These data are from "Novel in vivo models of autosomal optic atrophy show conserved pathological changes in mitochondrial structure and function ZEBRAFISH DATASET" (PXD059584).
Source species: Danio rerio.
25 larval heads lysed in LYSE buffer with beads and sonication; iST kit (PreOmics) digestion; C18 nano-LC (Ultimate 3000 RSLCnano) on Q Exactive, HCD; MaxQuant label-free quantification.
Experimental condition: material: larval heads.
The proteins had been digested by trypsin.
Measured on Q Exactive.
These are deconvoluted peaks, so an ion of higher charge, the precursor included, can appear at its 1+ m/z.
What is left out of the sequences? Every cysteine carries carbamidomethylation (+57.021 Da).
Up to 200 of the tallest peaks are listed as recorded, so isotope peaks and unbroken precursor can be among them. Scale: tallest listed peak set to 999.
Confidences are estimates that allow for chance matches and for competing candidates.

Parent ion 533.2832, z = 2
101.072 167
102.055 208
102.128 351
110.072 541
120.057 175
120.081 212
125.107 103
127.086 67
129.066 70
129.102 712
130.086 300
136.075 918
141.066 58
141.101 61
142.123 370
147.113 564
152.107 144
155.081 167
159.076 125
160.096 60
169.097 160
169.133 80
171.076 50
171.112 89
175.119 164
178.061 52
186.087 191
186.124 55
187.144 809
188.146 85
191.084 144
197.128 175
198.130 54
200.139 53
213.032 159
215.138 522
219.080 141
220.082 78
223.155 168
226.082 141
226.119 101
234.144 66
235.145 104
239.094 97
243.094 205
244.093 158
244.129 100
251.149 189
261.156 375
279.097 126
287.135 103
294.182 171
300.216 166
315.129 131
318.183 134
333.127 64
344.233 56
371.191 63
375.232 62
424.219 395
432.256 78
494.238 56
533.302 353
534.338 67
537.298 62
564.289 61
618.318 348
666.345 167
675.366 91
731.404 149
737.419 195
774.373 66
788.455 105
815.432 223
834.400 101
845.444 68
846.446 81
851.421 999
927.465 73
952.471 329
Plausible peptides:
1. LTGQELYNK - 99%
Modified residues: none
Formula: C47H76N12O16
Monoisotopic mass: 1064.5502 Da
Mass error: +1.5 ppm
Cleavages seen: 7 of 8
Neutral mass: 1064.552 Da
Interpreted peaks: 101.072 (imm. Q), 102.055 (imm. E), 129.102 (y(1)-H2O+), 130.086 (y(1)-NH3+), 136.075 (imm. Y), 147.113 (y(1)+), 187.144 (a(2)+), 188.146 (a(2)+ iso1), 197.128 (b(2)-H2O+), 198.130 (b(2)-H2O+ iso1), 215.138 (b(2)+), 244.129 (y(2)-NH3+), 261.156 (y(2)+), 287.135 (int(TGQ)), 315.129 (int(GQE)), 371.191 (int(QEL)), 424.219 (y(3)+), 537.298 (y(4)+), 666.345 (y(5)+), 834.400 (y(7)-NH3+), 851.421 (y(7)+), 952.471 (y(8)+)